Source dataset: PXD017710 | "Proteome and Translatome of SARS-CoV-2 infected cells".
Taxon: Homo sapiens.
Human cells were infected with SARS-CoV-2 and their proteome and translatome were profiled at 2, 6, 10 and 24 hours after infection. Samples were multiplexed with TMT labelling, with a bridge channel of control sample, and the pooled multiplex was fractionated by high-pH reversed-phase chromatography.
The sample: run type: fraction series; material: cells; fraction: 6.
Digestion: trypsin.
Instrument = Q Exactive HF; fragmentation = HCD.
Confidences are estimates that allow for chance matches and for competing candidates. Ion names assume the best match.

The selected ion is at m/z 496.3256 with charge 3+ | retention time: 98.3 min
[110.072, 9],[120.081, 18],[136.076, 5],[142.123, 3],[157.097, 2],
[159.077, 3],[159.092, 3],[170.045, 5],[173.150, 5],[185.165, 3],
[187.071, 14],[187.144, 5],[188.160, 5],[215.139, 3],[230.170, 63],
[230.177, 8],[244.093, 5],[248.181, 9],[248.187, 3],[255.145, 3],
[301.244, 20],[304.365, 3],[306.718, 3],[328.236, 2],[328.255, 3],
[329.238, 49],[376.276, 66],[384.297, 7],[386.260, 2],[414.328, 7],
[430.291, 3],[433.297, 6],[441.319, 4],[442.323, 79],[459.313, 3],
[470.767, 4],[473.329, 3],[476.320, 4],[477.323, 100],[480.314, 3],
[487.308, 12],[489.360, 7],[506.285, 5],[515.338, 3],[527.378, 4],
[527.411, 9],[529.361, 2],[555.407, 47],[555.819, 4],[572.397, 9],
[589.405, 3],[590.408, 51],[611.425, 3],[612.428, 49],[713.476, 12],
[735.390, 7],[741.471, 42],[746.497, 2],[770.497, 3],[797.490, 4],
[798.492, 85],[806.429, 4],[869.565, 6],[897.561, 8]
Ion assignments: int GV (157.097) | int GE-CO (159.077) | int GE (187.071) | int LT-CO (187.144) | int LT (215.139) | tag ion (230.170) | int GEG (244.093) | a1 (301.244) | b1 (329.238) | y1 (376.276) | a2 (414.328) | b2 (442.323) | y2-H2O (459.313) | y2 (477.323) | a3 (527.411) | b3 (555.407) | y3-H2O (572.397) | y3 (590.408) | b4 (612.428) | a5 (713.476) | b5 (741.471) | y5 (746.497) | a6 (770.497) | b6 (798.492) | a7 (869.565) | b7 (897.561)
Possible peptides:
* (tmt)-VLIGEGVLTK(tmt) (confidence 85%)
* (tmt)-VLLGEGVLTK(tmt) (confidence 10%)
PTMs: a TMT 6/10/11-plex tag on the N-terminus and a TMT 6/10/11-plex tag on K10 | Theoretical neutral mass: 1485.9536 Da | Intensity explained: 80% | Bond coverage: 9 of 9